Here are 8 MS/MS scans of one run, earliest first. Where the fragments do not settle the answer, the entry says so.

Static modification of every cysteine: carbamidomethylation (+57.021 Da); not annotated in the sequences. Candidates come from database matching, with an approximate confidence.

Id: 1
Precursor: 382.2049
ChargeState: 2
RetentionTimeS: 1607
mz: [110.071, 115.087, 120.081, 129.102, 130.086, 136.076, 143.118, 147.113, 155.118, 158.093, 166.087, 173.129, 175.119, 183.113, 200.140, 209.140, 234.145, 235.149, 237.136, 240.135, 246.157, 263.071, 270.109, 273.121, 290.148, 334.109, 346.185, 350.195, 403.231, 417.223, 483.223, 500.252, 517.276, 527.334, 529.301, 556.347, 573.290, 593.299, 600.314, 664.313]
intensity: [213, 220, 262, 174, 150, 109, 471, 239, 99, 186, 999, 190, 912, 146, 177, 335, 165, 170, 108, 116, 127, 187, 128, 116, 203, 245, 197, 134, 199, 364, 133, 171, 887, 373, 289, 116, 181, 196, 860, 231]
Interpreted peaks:
a2	143.118
y5-64	529.301
y1	147.113
y5	593.299
y1-18	129.102
y1-17	130.086
Match: AVDM[+15.9949]AIK
Match probability: 0.90
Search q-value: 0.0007
Order not shown by the fragments: A1-V2, D3-I6

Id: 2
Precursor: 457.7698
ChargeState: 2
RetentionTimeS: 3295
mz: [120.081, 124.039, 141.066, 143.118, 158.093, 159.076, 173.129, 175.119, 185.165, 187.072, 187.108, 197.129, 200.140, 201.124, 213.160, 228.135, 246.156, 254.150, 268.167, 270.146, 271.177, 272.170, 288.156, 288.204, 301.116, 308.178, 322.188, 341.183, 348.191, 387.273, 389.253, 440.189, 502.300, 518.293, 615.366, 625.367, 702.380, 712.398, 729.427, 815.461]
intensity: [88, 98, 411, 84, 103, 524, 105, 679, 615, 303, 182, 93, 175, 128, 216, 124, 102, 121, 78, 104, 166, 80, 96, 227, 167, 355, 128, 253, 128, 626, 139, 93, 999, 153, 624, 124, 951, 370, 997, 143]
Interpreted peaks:
y6	702.380
y1	175.119
a2	185.165
y5^2+	308.178
y2	288.204
b2	213.160
y2-17	271.177
y4	518.293
y7	815.461
y3	389.253
y1-17	158.093
Match: VLSPETLR
Match probability: 0.99
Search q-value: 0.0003
Order not shown by the fragments: none

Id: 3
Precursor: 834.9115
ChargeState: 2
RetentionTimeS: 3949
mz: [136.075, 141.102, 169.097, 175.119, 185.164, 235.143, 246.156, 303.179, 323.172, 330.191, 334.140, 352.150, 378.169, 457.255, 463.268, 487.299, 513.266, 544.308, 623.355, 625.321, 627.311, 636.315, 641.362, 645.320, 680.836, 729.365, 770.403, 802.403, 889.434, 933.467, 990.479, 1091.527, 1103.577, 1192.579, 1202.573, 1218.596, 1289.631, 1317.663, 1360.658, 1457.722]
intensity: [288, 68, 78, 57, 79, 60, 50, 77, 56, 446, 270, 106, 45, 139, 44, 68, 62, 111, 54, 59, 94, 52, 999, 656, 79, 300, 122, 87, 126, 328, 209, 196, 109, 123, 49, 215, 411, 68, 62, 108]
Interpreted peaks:
y6	641.362
y8	933.467
Imm-Y	136.075
b3-18	334.140
y11	1218.596
y7	770.403
y5	544.308
y10	1103.577
b3	352.150
y12	1317.663
internal-PPQ	323.172
y6-18	623.355
Match: STYVDGIYEPPQTAK
Match probability: 0.99
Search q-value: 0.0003
Order not shown by the fragments: S1-Y3, G6-I7, P11-K15

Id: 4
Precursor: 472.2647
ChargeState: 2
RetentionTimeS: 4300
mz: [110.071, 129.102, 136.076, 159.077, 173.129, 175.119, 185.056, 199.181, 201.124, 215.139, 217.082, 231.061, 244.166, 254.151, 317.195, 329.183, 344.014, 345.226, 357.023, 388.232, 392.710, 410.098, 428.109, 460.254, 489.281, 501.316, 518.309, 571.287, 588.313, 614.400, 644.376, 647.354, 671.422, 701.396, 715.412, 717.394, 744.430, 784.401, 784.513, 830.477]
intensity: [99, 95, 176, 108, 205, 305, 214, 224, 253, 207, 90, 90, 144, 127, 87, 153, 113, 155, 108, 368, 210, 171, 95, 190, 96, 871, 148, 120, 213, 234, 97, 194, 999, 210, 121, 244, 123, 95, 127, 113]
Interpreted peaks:
y1	175.119
y5	588.313
y6	701.396
a2	215.139
y4	460.254
y3	345.226
y5-17	571.287
Match: ELLQDLGR
Match probability: 0.90
Order not shown by the fragments: E1-L2, L6-G7
Another precursor seems to contribute: ASLGIIAAAR, 2+, precursor 471.79. Ions: b2 159.077, y3 317.195, b4 329.183, y4 388.232, y5 501.316, y6 614.400, y7 671.422, y8 784.513

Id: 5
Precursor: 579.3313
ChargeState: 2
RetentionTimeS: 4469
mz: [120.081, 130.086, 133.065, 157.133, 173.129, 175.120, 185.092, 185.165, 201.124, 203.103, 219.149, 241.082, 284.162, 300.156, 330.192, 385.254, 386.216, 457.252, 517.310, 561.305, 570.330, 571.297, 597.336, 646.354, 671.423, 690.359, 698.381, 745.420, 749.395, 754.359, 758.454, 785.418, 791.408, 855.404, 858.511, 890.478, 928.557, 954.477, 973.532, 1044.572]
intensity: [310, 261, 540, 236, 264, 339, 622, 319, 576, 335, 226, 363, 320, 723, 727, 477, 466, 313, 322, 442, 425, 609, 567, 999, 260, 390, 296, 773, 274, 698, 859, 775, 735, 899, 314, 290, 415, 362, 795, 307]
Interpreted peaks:
y6	646.354
y9	973.532
y7	745.420
b3	300.156
prec-18^2+	570.330
y1	175.120
y5	517.310
y8	858.511
y10	1044.572
a2	157.133
Match: IADLVEVAATR
Match probability: 0.99
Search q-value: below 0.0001
Order not shown by the fragments: V7-T10

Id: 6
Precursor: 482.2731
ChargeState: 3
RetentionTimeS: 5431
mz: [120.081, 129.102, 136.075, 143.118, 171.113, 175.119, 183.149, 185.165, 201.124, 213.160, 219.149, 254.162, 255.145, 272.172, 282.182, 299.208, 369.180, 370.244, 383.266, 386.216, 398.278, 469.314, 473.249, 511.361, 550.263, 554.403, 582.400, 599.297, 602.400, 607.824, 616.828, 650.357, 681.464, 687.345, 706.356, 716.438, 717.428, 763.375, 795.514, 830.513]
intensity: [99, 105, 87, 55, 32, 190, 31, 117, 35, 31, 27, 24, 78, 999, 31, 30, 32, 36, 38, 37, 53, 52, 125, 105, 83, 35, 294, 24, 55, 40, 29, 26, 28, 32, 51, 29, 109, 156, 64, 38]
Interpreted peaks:
y1	175.119
a2	185.165
y6	717.428
y5	602.400
y11-18^2+	607.824
y7	830.513
b2	213.160
y11^2+	616.828
Match: LVEGTDLDSVLKR
Match probability: 0.90
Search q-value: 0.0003
Order not shown by the fragments: L1-V2, E3-D6, S9-K12
Another precursor seems to contribute: KAVVIAVGGVYDPR, 3+, precursor 481.95. Ions: y2 272.172, b3 299.208, b4 398.278, b5 511.361, y4 550.263, b6 582.400, b7 681.464, y6 706.356, y7 763.375, b9 795.514

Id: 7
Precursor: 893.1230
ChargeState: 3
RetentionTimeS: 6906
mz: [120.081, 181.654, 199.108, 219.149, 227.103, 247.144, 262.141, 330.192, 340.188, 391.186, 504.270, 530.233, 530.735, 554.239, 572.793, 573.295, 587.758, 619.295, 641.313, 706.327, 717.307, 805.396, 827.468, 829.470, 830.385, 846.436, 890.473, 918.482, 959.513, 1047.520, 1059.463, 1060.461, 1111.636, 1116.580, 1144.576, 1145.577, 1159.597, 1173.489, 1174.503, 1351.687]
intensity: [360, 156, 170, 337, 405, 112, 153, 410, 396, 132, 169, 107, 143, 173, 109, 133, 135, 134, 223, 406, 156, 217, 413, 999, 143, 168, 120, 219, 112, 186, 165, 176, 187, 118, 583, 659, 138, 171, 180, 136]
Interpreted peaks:
Imm-F	120.081
y8	846.436
y11	1159.597
b8	890.473
b10	1116.580
y9	959.513
Match: LRAEAFTTPELMSAAEIADELGVSR
Match probability: 0.60
Could also be: another sequence or form (0.40)

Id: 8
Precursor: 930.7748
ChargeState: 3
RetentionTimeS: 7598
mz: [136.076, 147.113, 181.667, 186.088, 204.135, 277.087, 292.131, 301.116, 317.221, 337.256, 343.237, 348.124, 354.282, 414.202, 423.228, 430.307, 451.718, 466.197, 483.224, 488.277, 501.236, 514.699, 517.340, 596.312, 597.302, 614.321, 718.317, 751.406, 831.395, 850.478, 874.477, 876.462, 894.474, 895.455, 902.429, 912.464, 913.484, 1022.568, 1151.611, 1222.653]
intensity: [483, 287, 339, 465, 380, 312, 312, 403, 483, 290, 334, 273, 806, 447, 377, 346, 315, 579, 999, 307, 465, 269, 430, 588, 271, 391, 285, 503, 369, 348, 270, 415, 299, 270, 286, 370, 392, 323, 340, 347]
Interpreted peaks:
y6	751.406
Imm-Y	136.076
y3	423.228
b7	831.395
y7	850.478
y11	1222.653
y10	1151.611
y9	1022.568
y1	147.113
b8	902.429
b6	718.317
internal-AM[+15.9949]E	348.124
Match: M[+15.9949]WNQAALAM[+15.9949]EVYQAETAVNTLFEK
Match probability: 0.90
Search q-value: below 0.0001
Order not shown by the fragments: M1-A6, M9-Q13, T16-A17, N19-L21, F22-E23

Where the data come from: Organism(s): Mycobacterium tuberculosis H37Rv. The digestion used trypsin. Measured on Orbitrap Eclipse.